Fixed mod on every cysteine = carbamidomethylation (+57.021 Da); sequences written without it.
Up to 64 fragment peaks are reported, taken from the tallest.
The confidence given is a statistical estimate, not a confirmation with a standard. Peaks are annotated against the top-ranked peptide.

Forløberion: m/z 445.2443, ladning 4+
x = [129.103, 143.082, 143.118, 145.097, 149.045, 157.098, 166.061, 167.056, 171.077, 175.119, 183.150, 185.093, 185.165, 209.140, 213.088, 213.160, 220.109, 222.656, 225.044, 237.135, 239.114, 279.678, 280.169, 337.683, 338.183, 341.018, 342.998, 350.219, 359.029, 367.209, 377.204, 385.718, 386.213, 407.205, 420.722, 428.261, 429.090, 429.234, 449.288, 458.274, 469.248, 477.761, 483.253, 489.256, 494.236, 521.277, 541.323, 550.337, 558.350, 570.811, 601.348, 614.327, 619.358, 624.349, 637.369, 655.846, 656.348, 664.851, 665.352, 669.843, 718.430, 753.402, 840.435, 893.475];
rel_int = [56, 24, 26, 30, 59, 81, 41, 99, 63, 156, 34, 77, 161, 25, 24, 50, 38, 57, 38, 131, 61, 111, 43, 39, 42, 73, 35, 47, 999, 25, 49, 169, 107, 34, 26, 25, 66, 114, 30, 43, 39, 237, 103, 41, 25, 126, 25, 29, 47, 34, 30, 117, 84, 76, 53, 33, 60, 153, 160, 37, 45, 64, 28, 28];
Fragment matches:
175.119  y1 +R
222.656  y3²⁺ +LR
558.350  y4 +N
279.678  y4²⁺
385.718  y6²⁺ +PD
429.234  y7²⁺ +S
477.761  y8²⁺ +P
521.277  y9²⁺ +S
570.811  y10²⁺ +V
614.327  y11²⁺ +S
664.851  y12²⁺ +T
489.256  y13³⁺ +H
213.160  b2 +VL
449.288  b4 +VH
550.337  b5 +T
637.369  b6 +S
541.323  y4-NH3
656.348  y5-NH3
753.402  y6-NH3
377.204  y6-NH3²⁺
840.435  y7-NH3
420.722  y7-NH3²⁺
469.248  y8-NH3²⁺
655.846  y12-H2O²⁺
619.358  b6-H2O
718.430  b7-H2O
185.165  a2
157.098  internal SP-CO
185.093  internal SP
209.140  internal VH-CO
213.088  internal PD
237.135  internal VH
239.114  internal HT
338.183  internal VHT
350.219  internal LVH
665.352  y12²⁺ 13C
Candidate peptides:
- VLVHTSVSPSPDNLRR with an M+1 precursor, high, 90%
Elemental formula: C76H129N25O24
Monoisotopic mass: 1775.9642 Da
Intensity explained: 55%
Bonds covered: 12 of 15
Precursor neutral mass: 1776.948 Da (M+1 peak)
Order not fixed by the main ion series: V1-L2, P11-D12, L14-R15

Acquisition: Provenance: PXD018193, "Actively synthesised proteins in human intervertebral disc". Sample organism: Homo sapiens. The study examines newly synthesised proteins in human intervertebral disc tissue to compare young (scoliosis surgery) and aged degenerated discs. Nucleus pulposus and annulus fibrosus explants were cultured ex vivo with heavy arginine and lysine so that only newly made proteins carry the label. Sample conditions: material: nucleus pulposus; clinical group: adolescent idiopathic scoliosis (young, non-degenerated); treatment: ex vivo explant culture with heavy arginine and lysine in hypoxia (1% oxygen); time: 7 days; medium: arginine- and lysine-free alpha-MEM with 10% dialysed FBS, Arg6 and Lys4. Cleavage enzyme: trypsin. Which instrument and fragmentation? Orbitrap Fusion Lumos and HCD.